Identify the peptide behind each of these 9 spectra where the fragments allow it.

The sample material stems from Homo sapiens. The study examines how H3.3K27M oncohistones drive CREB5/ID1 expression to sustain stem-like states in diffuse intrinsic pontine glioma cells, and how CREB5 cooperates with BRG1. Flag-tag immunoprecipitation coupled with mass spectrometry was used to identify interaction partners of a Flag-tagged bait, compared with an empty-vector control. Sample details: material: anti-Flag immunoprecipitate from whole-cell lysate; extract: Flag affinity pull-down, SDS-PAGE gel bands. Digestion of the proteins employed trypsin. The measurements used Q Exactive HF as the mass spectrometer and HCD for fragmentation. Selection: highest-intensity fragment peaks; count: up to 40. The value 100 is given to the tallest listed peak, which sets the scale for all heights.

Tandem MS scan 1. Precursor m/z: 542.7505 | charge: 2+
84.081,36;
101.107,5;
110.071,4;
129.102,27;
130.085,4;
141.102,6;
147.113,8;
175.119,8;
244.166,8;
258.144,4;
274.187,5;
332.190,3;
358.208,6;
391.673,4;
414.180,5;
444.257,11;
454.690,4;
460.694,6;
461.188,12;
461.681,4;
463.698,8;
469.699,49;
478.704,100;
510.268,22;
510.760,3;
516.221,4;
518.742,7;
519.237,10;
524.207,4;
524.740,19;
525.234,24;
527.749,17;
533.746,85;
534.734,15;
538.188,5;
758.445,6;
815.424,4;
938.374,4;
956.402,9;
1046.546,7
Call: no reliable match
Measured neutral mass: 1083.486 Da

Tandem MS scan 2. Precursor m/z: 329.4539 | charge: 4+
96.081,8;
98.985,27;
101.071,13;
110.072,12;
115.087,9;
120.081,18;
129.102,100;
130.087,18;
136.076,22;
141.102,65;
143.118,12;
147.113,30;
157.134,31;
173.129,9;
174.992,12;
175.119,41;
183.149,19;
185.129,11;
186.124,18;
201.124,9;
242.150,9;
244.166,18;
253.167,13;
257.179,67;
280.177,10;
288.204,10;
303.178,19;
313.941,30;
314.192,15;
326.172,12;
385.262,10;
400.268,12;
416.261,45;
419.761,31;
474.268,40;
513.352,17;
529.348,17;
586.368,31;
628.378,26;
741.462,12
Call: [Carbamidomethyl]-KYKPLDLRPK
Confidence: low
Runners-up: K[Carbamidomethyl]YKPLDLRPK (very low); KYK[Carbamidomethyl]PLDLRPK (very low)
Measured neutral mass: 1313.786 Da
Peak annotations, assuming the first:
96.081,8 = unknown;
98.985,27 = unknown;
101.071,13 = unknown;
110.072,12 = unknown;
115.087,9 = unknown;
120.081,18 = unknown;
129.102,100 = y1-18;
130.087,18 = y1-17;
136.076,22 = immonium Y;
141.102,65 = unknown;
143.118,12 = unknown;
147.113,30 = y1;
157.134,31 = unknown;
173.129,9 = unknown;
174.992,12 = unknown;
175.119,41 = unknown;
183.149,19 = unknown;
185.129,11 = unknown;
186.124,18 = b1;
201.124,9 = unknown;
242.150,9 = unknown;
244.166,18 = y2;
253.167,13 = unknown;
257.179,67 = y4^2;
280.177,10 = y7^3;
288.204,10 = unknown;
303.178,19 = unknown;
313.941,30 = unknown;
314.192,15 = unknown;
326.172,12 = PLD internal;
385.262,10 = unknown;
400.268,12 = y3;
416.261,45 = unknown;
419.761,31 = y7^2;
474.268,40 = unknown;
513.352,17 = y4;
529.348,17 = unknown;
586.368,31 = unknown;
628.378,26 = y5;
741.462,12 = y6

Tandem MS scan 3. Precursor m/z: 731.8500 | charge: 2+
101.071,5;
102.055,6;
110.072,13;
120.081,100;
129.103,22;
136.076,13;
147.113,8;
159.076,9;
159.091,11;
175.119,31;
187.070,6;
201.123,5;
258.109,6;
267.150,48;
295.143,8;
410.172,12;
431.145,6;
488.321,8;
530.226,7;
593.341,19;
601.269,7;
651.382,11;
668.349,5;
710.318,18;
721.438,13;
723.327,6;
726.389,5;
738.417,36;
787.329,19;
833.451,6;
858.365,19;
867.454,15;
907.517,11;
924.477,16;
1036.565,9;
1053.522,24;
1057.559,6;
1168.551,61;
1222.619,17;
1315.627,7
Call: FFDEE[Carbamidomethyl]SYSLLR
Confidence: low
Runners-up: FFDE[Carbamidomethyl]ESYSLLR (very low)
Measured neutral mass: 1461.685 Da
Peak annotations, assuming the first:
101.071,5 = unknown;
102.055,6 = immonium E;
110.072,13 = unknown;
120.081,100 = immonium F;
129.103,22 = unknown;
136.076,13 = immonium Y;
147.113,8 = unknown;
159.076,9 = unknown;
159.091,11 = unknown;
175.119,31 = y1;
187.070,6 = unknown;
201.123,5 = SL internal;
258.109,6 = unknown;
267.150,48 = a2;
295.143,8 = b2;
410.172,12 = b3;
431.145,6 = DEE[Carbamidomethyl] internal;
488.321,8 = y4;
530.226,7 = unknown;
593.341,19 = unknown;
601.269,7 = unknown;
651.382,11 = y5;
668.349,5 = unknown;
710.318,18 = unknown;
721.438,13 = unknown;
723.327,6 = p-17^2;
726.389,5 = unknown;
738.417,36 = y6;
787.329,19 = unknown;
833.451,6 = unknown;
858.365,19 = unknown;
867.454,15 = unknown;
907.517,11 = unknown;
924.477,16 = y7;
1036.565,9 = unknown;
1053.522,24 = y8;
1057.559,6 = unknown;
1168.551,61 = y9;
1222.619,17 = unknown;
1315.627,7 = y10

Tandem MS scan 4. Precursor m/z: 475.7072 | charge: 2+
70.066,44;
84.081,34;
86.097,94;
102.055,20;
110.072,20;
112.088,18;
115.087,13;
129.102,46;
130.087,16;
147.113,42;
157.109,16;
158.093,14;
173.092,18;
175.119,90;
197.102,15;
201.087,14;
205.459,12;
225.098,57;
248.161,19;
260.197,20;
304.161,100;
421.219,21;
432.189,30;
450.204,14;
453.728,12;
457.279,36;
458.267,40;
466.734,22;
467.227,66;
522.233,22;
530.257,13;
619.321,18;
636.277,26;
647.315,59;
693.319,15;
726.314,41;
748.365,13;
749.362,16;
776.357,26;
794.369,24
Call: SHFEC[Propionamide]EK
Confidence: medium
Measured neutral mass: 949.400 Da
Peak annotations:
70.066,44 = unknown;
84.081,34 = immonium K-17;
86.097,94 = unknown;
102.055,20 = immonium E;
110.072,20 = immonium H;
112.088,18 = unknown;
115.087,13 = unknown;
129.102,46 = y1-18;
130.087,16 = y1-17;
147.113,42 = y1;
157.109,16 = unknown;
158.093,14 = unknown;
173.092,18 = unknown;
175.119,90 = unknown;
197.102,15 = a2;
201.087,14 = unknown;
205.459,12 = unknown;
225.098,57 = b2;
248.161,19 = unknown;
260.197,20 = unknown;
304.161,100 = unknown;
421.219,21 = unknown;
432.189,30 = y6^2;
450.204,14 = y3;
453.728,12 = unknown;
457.279,36 = unknown;
458.267,40 = unknown;
466.734,22 = unknown;
467.227,66 = unknown;
522.233,22 = unknown;
530.257,13 = unknown;
619.321,18 = unknown;
636.277,26 = unknown;
647.315,59 = unknown;
693.319,15 = unknown;
726.314,41 = y5;
748.365,13 = unknown;
749.362,16 = unknown;
776.357,26 = unknown;
794.369,24 = unknown

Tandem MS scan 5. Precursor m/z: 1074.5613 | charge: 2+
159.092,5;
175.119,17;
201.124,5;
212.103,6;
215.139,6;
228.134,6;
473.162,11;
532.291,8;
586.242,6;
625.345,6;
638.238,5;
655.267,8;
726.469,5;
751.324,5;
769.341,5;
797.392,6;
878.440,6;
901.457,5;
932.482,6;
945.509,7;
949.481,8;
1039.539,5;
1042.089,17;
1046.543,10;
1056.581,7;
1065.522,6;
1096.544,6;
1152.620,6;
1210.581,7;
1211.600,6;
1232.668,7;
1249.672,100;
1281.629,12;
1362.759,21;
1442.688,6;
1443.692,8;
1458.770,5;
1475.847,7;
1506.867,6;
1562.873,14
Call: NNEDISIIPPLFTVSVD[Dehydrated]HR
Confidence: very low
Runners-up: NNEDISIIPPLFT[Dehydrated]VSVDHR (very low); NNEDISIIPPLFTVS[Dehydrated]VDHR (very low)
Measured neutral mass: 2147.108 Da
Peak annotations, assuming the first:
159.092,5 = unknown;
175.119,17 = y1;
201.124,5 = IS internal;
212.103,6 = unknown;
215.139,6 = unknown;
228.134,6 = unknown;
473.162,11 = b4;
532.291,8 = unknown;
586.242,6 = b5;
625.345,6 = y11^2;
638.238,5 = unknown;
655.267,8 = b6-18;
726.469,5 = unknown;
751.324,5 = unknown;
769.341,5 = b7-17;
797.392,6 = unknown;
878.440,6 = unknown;
901.457,5 = unknown;
932.482,6 = unknown;
945.509,7 = unknown;
949.481,8 = unknown;
1039.539,5 = unknown;
1042.089,17 = unknown;
1046.543,10 = unknown;
1056.581,7 = unknown;
1065.522,6 = unknown;
1096.544,6 = unknown;
1152.620,6 = y10;
1210.581,7 = unknown;
1211.600,6 = unknown;
1232.668,7 = unknown;
1249.672,100 = y11;
1281.629,12 = unknown;
1362.759,21 = y12;
1442.688,6 = unknown;
1443.692,8 = unknown;
1458.770,5 = unknown;
1475.847,7 = y13;
1506.867,6 = unknown;
1562.873,14 = y14

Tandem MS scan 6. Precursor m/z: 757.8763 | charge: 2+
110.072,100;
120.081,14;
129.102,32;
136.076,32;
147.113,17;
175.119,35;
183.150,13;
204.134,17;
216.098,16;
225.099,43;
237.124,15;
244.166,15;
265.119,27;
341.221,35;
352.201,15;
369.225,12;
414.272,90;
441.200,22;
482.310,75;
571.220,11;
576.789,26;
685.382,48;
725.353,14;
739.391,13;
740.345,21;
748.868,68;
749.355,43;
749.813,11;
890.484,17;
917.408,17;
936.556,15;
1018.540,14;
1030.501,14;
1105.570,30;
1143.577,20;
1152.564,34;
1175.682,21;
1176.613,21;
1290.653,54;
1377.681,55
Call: HSNASQSLC[Propionamide]EIVR
Confidence: medium
Measured neutral mass: 1513.738 Da
Peak annotations:
110.072,100 = immonium H;
120.081,14 = unknown;
129.102,32 = unknown;
136.076,32 = unknown;
147.113,17 = unknown;
175.119,35 = y1;
183.150,13 = unknown;
204.134,17 = unknown;
216.098,16 = SQ internal;
225.099,43 = b2;
237.124,15 = unknown;
244.166,15 = unknown;
265.119,27 = unknown;
341.221,35 = unknown;
352.201,15 = unknown;
369.225,12 = unknown;
414.272,90 = unknown;
441.200,22 = unknown;
482.310,75 = unknown;
571.220,11 = unknown;
576.789,26 = unknown;
685.382,48 = unknown;
725.353,14 = unknown;
739.391,13 = unknown;
740.345,21 = unknown;
748.868,68 = p-18^2;
749.355,43 = p-17^2;
749.813,11 = unknown;
890.484,17 = y7;
917.408,17 = unknown;
936.556,15 = unknown;
1018.540,14 = y8;
1030.501,14 = unknown;
1105.570,30 = y9;
1143.577,20 = unknown;
1152.564,34 = unknown;
1175.682,21 = unknown;
1176.613,21 = y10;
1290.653,54 = y11;
1377.681,55 = y12

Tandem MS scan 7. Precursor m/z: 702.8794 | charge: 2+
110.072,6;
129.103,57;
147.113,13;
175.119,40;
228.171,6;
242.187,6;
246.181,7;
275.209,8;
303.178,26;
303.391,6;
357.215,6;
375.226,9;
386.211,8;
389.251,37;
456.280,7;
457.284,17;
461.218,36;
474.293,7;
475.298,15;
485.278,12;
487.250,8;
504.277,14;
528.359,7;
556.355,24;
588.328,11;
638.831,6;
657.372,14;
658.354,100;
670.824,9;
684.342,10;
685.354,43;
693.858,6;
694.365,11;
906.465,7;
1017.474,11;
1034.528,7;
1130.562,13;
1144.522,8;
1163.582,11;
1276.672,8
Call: KLEQC[Propionamide]NTELKK
Confidence: medium
Measured neutral mass: 1403.744 Da
Peak annotations:
110.072,6 = unknown;
129.103,57 = y1-18;
147.113,13 = y1;
175.119,40 = unknown;
228.171,6 = unknown;
242.187,6 = b2;
246.181,7 = unknown;
275.209,8 = y2;
303.178,26 = unknown;
303.391,6 = unknown;
357.215,6 = unknown;
375.226,9 = unknown;
386.211,8 = unknown;
389.251,37 = unknown;
456.280,7 = unknown;
457.284,17 = unknown;
461.218,36 = unknown;
474.293,7 = unknown;
475.298,15 = unknown;
485.278,12 = unknown;
487.250,8 = unknown;
504.277,14 = unknown;
528.359,7 = unknown;
556.355,24 = unknown;
588.328,11 = unknown;
638.831,6 = y10^2;
657.372,14 = unknown;
658.354,100 = unknown;
670.824,9 = unknown;
684.342,10 = unknown;
685.354,43 = unknown;
693.858,6 = unknown;
694.365,11 = p-17^2;
906.465,7 = y7;
1017.474,11 = b8;
1034.528,7 = y8;
1130.562,13 = b9;
1144.522,8 = unknown;
1163.582,11 = y9;
1276.672,8 = y10

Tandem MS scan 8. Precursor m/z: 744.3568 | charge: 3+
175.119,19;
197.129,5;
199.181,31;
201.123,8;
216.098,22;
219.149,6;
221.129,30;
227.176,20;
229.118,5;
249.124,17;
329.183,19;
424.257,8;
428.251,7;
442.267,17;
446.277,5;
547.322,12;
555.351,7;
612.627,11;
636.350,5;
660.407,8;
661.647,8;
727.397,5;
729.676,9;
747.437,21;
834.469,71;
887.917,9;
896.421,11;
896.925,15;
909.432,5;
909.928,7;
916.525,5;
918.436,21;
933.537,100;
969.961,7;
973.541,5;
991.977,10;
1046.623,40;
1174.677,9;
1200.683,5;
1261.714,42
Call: TFFPEIFQTNQLLFYER with a calcium ion in place of two protons (+37.947 Da) (unlocalised)
Confidence: very low
Measured neutral mass: 2230.049 Da
Peak annotations:
175.119,19 = y1;
197.129,5 = unknown;
199.181,31 = unknown;
201.123,8 = unknown;
216.098,22 = unknown;
219.149,6 = unknown;
221.129,30 = a2;
227.176,20 = unknown;
229.118,5 = unknown;
249.124,17 = b2;
329.183,19 = unknown;
424.257,8 = unknown;
428.251,7 = unknown;
442.267,17 = unknown;
446.277,5 = unknown;
547.322,12 = unknown;
555.351,7 = unknown;
612.627,11 = y14^3;
636.350,5 = unknown;
660.407,8 = unknown;
661.647,8 = y15^3;
727.397,5 = unknown;
729.676,9 = unknown;
747.437,21 = unknown;
834.469,71 = unknown;
887.917,9 = unknown;
896.421,11 = unknown;
896.925,15 = unknown;
909.432,5 = y14-18^2;
909.928,7 = y14-17^2;
916.525,5 = unknown;
918.436,21 = y14^2;
933.537,100 = unknown;
969.961,7 = unknown;
973.541,5 = unknown;
991.977,10 = y15^2;
1046.623,40 = unknown;
1174.677,9 = unknown;
1200.683,5 = unknown;
1261.714,42 = unknown

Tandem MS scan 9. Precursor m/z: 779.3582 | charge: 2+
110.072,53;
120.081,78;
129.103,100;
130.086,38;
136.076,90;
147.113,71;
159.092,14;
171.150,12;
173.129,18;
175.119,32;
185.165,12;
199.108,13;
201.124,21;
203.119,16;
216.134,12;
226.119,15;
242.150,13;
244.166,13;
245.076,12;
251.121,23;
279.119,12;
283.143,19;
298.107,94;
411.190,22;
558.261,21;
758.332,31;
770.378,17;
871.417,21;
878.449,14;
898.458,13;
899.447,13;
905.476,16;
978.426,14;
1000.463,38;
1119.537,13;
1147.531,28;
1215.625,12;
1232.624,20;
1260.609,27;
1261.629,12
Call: DIEREDIEFIC[Trioxidation]K
Confidence: fairly high
PTMs: trioxidation on C11
Explained intensity: 57%
Bonds covered: 6 of 11
Measured neutral mass: 1556.702 Da
Peak annotations:
110.072,53 = unknown;
120.081,78 = immonium F;
129.103,100 = y1-18;
130.086,38 = y1-17;
136.076,90 = unknown;
147.113,71 = y1;
159.092,14 = unknown;
171.150,12 = unknown;
173.129,18 = unknown;
175.119,32 = unknown;
185.165,12 = unknown;
199.108,13 = unknown;
201.124,21 = a2;
203.119,16 = unknown;
216.134,12 = unknown;
226.119,15 = unknown;
242.150,13 = unknown;
244.166,13 = unknown;
245.076,12 = ED internal;
251.121,23 = unknown;
279.119,12 = unknown;
283.143,19 = unknown;
298.107,94 = y2;
411.190,22 = y3;
558.261,21 = y4;
758.332,31 = b6;
770.378,17 = unknown;
871.417,21 = b7;
878.449,14 = unknown;
898.458,13 = unknown;
899.447,13 = unknown;
905.476,16 = unknown;
978.426,14 = unknown;
1000.463,38 = b8;
1119.537,13 = a9;
1147.531,28 = b9;
1215.625,12 = unknown;
1232.624,20 = a10;
1260.609,27 = b10;
1261.629,12 = unknown